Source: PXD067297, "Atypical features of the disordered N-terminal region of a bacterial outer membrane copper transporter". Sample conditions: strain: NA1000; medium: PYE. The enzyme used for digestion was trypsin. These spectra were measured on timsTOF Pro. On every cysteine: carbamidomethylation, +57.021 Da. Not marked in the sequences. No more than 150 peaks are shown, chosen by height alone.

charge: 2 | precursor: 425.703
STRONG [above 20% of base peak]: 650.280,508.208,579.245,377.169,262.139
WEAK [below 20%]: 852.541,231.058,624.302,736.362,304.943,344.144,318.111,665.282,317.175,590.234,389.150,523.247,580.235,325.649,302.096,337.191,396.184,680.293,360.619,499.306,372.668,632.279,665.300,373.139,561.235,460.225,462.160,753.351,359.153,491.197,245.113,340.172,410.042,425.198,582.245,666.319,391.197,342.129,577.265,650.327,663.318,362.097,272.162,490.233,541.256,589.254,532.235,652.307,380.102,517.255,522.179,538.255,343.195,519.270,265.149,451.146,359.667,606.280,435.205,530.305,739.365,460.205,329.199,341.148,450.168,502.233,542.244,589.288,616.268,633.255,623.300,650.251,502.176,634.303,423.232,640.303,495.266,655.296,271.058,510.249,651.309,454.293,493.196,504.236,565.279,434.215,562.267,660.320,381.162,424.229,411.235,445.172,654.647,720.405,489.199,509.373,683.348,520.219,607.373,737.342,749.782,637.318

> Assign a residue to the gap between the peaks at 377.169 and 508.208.
Gap 131.039: methionine (M), residue mass 131.040.

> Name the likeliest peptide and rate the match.
SLAAMDDK (0.98)

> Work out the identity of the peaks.
245.113 (y2-NH3), 262.139 (y2), 272.162 (b3), 318.111 (int. AMD), 325.649 (y6^2+), 343.195 (b4), 359.153 (y3-H2O), 377.169 (y3), 389.150 (int. AAMD), 508.208 (y4), 561.235 (y5-H2O), 579.245 (y5), 589.254 (b6), 632.279 (y6-H2O), 633.255 (y6-NH3), 650.280 (y6)

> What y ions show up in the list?
y2, y3, y4, y5 and y6.

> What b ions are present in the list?
b3, b4 and b6.

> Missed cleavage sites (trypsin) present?
Missed sites: 0.